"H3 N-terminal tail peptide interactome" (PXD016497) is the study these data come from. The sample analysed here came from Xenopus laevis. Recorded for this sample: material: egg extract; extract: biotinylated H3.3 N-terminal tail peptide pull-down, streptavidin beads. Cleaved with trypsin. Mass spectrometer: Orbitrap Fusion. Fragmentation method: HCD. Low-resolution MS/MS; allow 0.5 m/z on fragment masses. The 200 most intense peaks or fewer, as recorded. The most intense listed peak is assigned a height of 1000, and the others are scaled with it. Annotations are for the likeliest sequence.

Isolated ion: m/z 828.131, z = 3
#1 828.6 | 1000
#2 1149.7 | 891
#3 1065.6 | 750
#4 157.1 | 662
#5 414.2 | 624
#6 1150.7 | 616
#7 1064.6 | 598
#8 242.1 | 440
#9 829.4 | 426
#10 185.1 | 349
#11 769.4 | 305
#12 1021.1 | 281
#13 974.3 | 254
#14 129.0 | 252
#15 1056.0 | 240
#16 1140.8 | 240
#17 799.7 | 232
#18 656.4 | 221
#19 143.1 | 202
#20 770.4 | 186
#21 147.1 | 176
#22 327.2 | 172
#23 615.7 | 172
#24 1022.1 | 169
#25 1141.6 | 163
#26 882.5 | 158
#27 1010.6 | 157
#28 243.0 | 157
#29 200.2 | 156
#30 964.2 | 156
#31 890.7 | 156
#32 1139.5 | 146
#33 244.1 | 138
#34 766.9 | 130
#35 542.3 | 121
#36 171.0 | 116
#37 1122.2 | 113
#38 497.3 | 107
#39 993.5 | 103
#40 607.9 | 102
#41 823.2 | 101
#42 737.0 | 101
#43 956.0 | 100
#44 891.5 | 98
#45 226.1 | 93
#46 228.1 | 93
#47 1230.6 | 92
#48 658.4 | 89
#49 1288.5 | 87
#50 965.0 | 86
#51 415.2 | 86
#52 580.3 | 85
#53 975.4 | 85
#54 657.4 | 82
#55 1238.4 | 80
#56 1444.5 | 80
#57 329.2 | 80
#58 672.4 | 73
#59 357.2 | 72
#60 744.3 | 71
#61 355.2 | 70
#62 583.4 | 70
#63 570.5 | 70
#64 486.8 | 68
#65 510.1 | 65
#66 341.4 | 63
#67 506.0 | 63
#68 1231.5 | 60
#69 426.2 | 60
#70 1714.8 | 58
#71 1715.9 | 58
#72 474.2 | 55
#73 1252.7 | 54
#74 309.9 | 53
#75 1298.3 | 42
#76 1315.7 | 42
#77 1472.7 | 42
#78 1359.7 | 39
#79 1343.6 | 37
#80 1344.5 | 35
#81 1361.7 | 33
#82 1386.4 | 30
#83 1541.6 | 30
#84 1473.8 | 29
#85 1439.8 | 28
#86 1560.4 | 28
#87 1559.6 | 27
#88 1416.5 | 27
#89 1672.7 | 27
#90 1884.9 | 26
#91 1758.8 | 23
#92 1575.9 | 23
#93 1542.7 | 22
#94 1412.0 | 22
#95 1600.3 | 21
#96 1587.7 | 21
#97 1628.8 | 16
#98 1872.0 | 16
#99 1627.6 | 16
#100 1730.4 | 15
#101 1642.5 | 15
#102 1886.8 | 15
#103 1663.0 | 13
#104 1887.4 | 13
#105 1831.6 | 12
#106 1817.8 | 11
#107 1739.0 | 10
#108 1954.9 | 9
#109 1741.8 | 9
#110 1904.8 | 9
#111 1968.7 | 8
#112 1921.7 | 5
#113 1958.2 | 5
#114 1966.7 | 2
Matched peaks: 147.1: y1 | 414.2: y4 | 542.3: y5 | 656.4: y6 | 769.4: y7 | 882.5: y8 | 1010.6: y9 | 506.0: y9++ | 1139.5: y10 | 570.5: y10++ | 1252.7: y11 | 890.7: y15++ | 964.2: y16++ | 1021.1: y17++ | 1064.6: y18++ | 1149.7: y20++ | 766.9: y20+++ | 185.1: b2 | 242.1: b3 | 355.2: b4 | 1230.6: b11 | 615.7: b11++ | 1343.6: b12 | 672.4: b12++ | 1472.7: b13 | 737.0: b13++ | 129.0: y1-H2O | 993.5: y9-NH3 | 1140.8: y20-H2O++ | 157.1: a2 | 327.2: a4 | 415.2: y4 M+1 | 657.4: y6 M+1 | 770.4: y7 M+1 | 1231.5: b11 M+1 | 1344.5: b12 M+1 | 1473.8: b13 M+1
Best candidate: AIGISNFNREQIEQLLNKPGLK
How sure: 99%
Other possibilities: n/a
Mods: none
Molecular formula: C110H184N32O33
Theoretical neutral mass: 2481.3704 Da
Share of listed intensity explained: 50%